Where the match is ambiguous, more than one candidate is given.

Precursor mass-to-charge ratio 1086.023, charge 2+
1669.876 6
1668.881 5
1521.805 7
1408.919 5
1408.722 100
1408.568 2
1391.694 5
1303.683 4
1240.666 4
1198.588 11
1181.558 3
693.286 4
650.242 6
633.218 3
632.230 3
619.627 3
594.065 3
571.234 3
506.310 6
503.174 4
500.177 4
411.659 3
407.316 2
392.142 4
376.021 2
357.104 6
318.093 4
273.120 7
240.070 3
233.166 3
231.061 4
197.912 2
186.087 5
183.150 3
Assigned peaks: -
Interpretation: unassigned
Neutral mass: 2170.031 Da

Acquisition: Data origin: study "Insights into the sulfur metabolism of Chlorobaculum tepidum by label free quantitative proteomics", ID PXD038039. The sample was prepared from Chlorobaculum tepidum TLS. Conditions of this sample: material: extracellular sulfur globules; time: 20 hours post incubation. enzyme=trypsin. Precursor fragmentation: HCD.